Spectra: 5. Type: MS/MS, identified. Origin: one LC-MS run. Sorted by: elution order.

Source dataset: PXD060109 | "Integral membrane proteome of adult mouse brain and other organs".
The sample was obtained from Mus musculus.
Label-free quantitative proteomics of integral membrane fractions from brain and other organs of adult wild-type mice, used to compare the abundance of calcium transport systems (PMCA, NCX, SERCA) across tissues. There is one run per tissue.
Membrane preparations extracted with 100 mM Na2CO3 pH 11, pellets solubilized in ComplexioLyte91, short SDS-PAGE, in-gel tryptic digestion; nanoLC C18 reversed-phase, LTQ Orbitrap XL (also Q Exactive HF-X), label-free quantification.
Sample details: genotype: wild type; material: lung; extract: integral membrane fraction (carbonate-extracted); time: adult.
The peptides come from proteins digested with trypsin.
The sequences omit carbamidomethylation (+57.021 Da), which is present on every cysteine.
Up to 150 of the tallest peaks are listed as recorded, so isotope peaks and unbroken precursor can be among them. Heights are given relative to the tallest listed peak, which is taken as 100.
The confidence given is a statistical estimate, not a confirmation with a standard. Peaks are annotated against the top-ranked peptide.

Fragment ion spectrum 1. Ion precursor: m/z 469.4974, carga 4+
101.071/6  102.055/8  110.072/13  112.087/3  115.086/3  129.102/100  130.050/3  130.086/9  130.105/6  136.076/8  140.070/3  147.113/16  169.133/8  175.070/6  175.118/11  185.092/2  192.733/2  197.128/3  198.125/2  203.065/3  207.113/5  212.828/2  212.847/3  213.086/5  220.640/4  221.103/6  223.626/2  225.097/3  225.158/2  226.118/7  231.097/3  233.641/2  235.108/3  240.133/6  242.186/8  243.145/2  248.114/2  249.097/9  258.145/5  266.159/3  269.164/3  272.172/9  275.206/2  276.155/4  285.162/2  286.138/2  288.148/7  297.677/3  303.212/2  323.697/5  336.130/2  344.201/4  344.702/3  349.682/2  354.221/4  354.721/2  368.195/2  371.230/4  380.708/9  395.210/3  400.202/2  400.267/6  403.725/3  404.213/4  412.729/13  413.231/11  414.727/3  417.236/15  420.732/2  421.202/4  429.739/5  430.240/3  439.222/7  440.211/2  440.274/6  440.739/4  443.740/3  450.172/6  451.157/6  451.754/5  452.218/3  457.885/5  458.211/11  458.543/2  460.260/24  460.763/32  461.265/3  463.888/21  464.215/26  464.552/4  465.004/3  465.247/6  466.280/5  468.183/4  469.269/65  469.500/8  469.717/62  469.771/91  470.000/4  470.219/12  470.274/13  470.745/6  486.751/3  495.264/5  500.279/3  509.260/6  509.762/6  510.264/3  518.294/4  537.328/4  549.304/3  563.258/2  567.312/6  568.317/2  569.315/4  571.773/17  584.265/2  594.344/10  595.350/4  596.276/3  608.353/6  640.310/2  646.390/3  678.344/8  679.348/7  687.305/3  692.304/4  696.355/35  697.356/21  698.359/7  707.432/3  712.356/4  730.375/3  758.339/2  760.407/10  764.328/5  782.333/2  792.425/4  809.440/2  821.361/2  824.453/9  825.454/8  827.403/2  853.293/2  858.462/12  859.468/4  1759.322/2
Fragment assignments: 147.113 [y1 +K], 275.206 [y2 +K], 518.294 [y4 +EN], 646.390 [y5 +K], 323.697 [y5++], 858.462 [y7 +PD], 429.739 [y7++], 440.739 [y15++++], 203.065 [b2 +DS], 596.276 [b5 +QHK], 509.260 [b9++], 129.102 [y1-H2O], 130.086 [y1-NH3], 500.279 [y4-H2O], 420.732 [y7-H2O++], 450.172 [b4-H2O], 451.157 [b4-NH3], 175.070 [a2], 465.004 [parent-H2O++++], 465.247 [parent-NH3++++], 469.500 [parent++++], 101.071 [immonium Q], 102.055 [immonium E], 110.072 [immonium H], 130.105 [y1-H2O isotope], 430.240 [y7++ isotope], 509.762 [b9++ isotope], 510.264 [b9++ 2nd isotope], 859.468 [y7 isotope]
Call: DSQHKPQPVPDKENKK - 90%
Explained intensity: 22%; Bonds covered: 8 of 15; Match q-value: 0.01; Protein: Antiviral innate immune response receptor RIG-I (Rigi, Q6Q899)
Probable second peptide in the scan: ETLGHKPR/2 at m/z 469.26, with 175.118 [y1], 231.097 [b2], 272.172 [y2], 400.267 [y3], 537.328 [y4], 594.344 [y5], 707.432 [y6]

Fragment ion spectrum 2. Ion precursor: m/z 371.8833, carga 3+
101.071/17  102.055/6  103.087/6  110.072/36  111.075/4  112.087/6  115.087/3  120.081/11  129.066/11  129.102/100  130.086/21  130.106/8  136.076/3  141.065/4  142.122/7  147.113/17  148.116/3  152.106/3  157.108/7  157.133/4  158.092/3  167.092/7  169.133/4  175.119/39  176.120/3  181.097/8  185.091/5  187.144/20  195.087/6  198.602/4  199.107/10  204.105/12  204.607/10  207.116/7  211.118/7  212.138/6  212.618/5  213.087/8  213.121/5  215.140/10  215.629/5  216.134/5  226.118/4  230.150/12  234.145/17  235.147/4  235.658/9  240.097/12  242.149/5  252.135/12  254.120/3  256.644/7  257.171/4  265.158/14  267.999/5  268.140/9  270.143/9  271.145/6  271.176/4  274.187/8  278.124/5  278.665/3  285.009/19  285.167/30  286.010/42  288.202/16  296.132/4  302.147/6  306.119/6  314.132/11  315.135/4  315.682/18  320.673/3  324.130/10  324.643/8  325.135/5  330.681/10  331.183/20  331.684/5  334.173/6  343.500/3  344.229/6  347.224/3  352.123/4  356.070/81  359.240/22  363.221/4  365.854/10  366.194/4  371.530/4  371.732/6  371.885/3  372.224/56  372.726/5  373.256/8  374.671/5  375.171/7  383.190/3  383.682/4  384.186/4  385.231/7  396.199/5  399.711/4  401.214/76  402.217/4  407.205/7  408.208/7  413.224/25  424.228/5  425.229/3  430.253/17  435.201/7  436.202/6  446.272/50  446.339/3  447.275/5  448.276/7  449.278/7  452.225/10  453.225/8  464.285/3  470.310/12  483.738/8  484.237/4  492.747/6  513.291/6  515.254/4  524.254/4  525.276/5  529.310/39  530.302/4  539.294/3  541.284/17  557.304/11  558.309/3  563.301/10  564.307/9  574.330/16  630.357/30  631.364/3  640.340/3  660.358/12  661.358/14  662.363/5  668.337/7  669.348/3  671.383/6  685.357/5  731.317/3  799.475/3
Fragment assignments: 175.119 [y1 +R], 274.187 [y2 +V], 470.310 [y4 +PV], 235.658 [y4++], 671.383 [y6 +SN], 799.475 [y7 +K], 464.285 [y8++ +K], 157.108 [y1-H2O], 158.092 [y1-NH3], 513.291 [y9-NH3++], 256.644 [b5-H2O++], 371.885 [parent+++], 112.087 [immonium R-NH3]
Call: ADKKSNPVVR - 90%
Explained intensity: 7%; Bonds covered: 6 of 9; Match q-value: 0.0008; Protein: NADH-cytochrome b5 reductase 3 (Cyb5r3, Q9DCN2)
Probable second peptide in the scan: RQQQQSALR/3 at m/z 372.21, with 285.167 [b2], 288.202 [y2], 359.240 [y3], 413.224 [b3], 446.272 [y4], 541.284 [b4], 574.330 [y5]

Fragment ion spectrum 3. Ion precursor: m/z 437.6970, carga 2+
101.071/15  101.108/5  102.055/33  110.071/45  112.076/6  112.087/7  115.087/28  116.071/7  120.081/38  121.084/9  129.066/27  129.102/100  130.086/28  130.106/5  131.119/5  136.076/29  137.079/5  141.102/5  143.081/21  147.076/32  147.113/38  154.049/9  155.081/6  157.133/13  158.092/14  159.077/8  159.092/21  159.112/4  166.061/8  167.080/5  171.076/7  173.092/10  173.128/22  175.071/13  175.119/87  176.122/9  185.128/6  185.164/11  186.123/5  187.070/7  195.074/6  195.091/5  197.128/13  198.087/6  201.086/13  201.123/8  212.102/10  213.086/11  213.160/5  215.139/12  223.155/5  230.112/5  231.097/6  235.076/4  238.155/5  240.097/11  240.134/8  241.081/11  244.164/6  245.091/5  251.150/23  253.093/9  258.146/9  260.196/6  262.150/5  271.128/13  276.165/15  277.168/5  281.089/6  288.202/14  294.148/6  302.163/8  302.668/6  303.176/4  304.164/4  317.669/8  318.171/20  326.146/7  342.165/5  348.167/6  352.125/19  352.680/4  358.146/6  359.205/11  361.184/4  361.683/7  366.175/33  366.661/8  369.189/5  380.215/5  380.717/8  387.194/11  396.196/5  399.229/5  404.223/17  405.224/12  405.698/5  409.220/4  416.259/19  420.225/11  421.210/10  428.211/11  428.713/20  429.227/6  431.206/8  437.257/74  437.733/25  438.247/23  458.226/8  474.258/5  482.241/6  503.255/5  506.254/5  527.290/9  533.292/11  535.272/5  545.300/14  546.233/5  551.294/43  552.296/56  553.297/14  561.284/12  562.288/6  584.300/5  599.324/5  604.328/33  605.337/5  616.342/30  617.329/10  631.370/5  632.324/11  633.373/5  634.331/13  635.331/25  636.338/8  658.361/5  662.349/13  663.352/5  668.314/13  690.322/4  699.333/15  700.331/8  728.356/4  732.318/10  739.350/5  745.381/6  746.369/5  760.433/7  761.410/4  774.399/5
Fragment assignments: 147.113 [y1 +K], 294.148 [y2 +M[Oxidation]], 431.206 [y3 +H], 546.233 [y4 +D], 732.318 [y5 +W], 366.661 [y5++], 143.081 [b2 +AA], 129.102 [y1-H2O], 130.086 [y1-NH3], 668.314 [y5-CH4SO], 358.146 [y5-NH3++], 739.350 [y6-CH4SO], 115.087 [a2], 405.698 [parent-CH4SO++], 101.108 [immonium K], 110.071 [immonium H], 159.092 [immonium W], 130.106 [y1-H2O isotope]
Call: AAWDHM[Oxidation]K - 90%
Explained intensity: 18%; Bonds covered: 5 of 6; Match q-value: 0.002; Protein: Peroxisomal multifunctional enzyme type 2 (Hsd17b4, P51660)

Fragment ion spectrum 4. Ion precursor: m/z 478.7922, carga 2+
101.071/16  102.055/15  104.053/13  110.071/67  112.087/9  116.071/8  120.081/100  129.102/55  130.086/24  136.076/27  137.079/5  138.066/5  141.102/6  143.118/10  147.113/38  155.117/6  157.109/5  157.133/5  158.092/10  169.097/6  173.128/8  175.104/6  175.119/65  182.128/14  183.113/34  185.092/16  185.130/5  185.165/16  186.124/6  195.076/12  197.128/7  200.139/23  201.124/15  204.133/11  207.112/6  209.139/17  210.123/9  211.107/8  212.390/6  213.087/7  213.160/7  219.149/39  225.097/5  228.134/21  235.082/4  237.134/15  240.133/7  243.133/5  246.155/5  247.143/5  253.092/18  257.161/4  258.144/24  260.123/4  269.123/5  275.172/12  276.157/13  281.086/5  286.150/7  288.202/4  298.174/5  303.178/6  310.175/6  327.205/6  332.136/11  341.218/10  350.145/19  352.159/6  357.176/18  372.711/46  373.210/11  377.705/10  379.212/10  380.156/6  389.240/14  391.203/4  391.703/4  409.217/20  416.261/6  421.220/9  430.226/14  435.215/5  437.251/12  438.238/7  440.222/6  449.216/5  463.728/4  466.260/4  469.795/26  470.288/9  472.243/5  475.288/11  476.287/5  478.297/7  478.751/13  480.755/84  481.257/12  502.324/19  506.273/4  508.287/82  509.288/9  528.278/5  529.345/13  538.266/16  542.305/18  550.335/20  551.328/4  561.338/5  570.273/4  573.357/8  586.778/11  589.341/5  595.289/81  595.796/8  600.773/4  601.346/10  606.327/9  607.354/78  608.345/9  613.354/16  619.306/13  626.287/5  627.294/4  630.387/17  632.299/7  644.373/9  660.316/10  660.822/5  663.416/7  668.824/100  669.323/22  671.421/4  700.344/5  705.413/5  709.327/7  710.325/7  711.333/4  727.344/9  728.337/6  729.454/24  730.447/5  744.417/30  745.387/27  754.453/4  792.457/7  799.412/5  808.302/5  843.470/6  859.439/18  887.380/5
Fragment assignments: 147.113 [y1 +K], 276.157 [y2 +E], 389.240 [y3 +I], 502.324 [y4 +L], 630.387 [y5 +Q], 729.454 [y6 +V], 228.134 [b2 +QV], 327.205 [b3 +V], 129.102 [y1-H2O], 130.086 [y1-NH3], 258.144 [y2-H2O], 613.354 [y5-NH3], 210.123 [b2-H2O], 211.107 [b2-NH3], 310.175 [b3-NH3], 437.251 [b4-H2O], 438.238 [b4-NH3], 550.335 [b5-H2O], 551.328 [b5-NH3], 663.416 [b6-H2O], 792.457 [b7-H2O], 101.071 [a1], 200.139 [a2], 469.795 [parent-H2O++], 470.288 [parent-NH3++], 102.055 [immonium E]
Call: QVVQLIEK - 99%
Explained intensity: 20%; Bonds covered: 6 of 7; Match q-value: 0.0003; Protein: Mast/stem cell growth factor receptor Kit (Kit, P05532)

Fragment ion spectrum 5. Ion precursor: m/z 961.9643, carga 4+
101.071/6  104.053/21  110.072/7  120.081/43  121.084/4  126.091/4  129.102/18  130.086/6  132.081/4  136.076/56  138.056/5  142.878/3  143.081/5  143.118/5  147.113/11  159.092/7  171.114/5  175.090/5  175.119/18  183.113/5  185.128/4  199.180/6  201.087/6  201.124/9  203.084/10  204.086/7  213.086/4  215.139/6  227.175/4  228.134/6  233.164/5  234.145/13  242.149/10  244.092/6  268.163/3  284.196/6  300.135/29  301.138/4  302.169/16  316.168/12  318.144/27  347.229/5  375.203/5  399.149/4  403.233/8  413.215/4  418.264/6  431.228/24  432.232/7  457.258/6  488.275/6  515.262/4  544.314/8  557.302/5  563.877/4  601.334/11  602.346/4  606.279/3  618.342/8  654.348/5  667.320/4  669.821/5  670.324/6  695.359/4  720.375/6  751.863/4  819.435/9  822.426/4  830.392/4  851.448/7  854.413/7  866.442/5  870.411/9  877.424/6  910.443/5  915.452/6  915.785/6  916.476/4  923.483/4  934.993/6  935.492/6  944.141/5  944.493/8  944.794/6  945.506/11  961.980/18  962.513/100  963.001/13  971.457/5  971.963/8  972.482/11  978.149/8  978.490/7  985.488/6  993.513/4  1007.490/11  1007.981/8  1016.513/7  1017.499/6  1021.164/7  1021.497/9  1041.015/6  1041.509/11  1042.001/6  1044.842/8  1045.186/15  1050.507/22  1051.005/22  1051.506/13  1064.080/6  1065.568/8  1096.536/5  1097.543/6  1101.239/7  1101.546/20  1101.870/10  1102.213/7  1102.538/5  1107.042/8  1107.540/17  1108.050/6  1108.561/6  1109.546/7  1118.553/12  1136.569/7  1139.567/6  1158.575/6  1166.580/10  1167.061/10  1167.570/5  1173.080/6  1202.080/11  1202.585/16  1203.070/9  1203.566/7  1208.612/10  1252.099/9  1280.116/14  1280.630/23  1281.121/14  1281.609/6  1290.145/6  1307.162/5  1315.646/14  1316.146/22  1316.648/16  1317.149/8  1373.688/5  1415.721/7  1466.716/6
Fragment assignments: 147.113 [y1 +K], 234.145 [y2 +S], 347.229 [y3 +I], 418.264 [y4 +A], 618.342 [y6 +EA], 971.457 [y17++], 1050.507 [y19++ +SA], 1107.042 [y20++ +L], 203.084 [b2 +MA], 316.168 [b3 +I], 557.302 [b5 +LQ], 720.375 [b6 +Y], 819.435 [b7 +V], 1136.569 [b10 +TES], 129.102 [y1-H2O], 130.086 [y1-NH3], 201.124 [y4-NH3++], 1041.509 [y19-H2O++], 1118.553 [b10-H2O], 175.090 [a2], 1108.561 [a10], 101.071 [immonium Q], 104.053 [immonium M], 120.081 [immonium F], 136.076 [immonium Y], 121.084 [immonium F isotope], 971.963 [y17++ isotope], 1042.001 [y19-H2O++ isotope], 1051.005 [y19++ isotope], 1051.506 [y19++ 2nd isotope], 1107.540 [y20++ isotope], 1108.050 [y20++ 2nd isotope]
Call: MAILQYVTESMAYMLSANMDQGFKDFQIEAAISK - 90%
Explained intensity: 28%; Bonds covered: 14 of 33; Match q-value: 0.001; Protein: Very long-chain specific acyl-CoA dehydrogenase, mitochondrial (Acadvl, P50544)